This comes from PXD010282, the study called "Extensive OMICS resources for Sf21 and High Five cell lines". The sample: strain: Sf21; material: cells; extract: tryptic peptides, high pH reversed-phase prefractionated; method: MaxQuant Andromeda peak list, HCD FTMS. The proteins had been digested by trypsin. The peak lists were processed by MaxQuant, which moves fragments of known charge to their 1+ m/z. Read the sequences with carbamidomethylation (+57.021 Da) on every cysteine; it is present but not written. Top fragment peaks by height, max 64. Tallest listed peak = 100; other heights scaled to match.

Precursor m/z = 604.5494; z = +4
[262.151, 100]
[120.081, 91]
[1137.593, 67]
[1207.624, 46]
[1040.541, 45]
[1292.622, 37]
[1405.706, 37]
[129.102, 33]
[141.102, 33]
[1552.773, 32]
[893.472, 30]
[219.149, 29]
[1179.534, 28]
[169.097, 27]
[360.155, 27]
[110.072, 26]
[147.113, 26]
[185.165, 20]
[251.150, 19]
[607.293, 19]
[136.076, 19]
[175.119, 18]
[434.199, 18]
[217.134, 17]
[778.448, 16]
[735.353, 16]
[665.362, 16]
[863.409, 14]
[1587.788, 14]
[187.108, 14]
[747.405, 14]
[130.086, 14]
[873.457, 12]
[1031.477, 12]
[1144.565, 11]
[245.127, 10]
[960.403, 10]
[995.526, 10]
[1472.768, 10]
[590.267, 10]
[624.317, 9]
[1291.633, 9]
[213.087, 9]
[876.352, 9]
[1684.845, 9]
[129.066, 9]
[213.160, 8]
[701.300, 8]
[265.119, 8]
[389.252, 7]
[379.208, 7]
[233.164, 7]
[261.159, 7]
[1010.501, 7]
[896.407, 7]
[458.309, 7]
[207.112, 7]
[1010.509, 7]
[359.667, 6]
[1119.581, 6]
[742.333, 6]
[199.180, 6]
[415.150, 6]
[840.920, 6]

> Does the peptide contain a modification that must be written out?
No, none.

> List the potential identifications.
  LHQNNQQFLIFRPETDGDSR (99%)

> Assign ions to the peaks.
110.072 -> imm H; 120.081 -> imm F; 175.119 -> y1; 233.164 -> internal-FL-CO; 245.127 -> y2-NH3; 251.150 -> b2; 261.159 -> internal-FL; 262.151 -> y2; 359.667 -> b6-NH3++; 360.155 -> y3-NH3; 379.208 -> b3; 434.199 -> y4; 590.267 -> y10++; 607.293 -> b5; 735.353 -> b6; 840.920 -> y14++; 863.409 -> b7; 1179.534 -> y10; 1292.622 -> y11; 1405.706 -> y12; 1552.773 -> y13

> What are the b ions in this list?
b2, b3, b5, b6 and b7.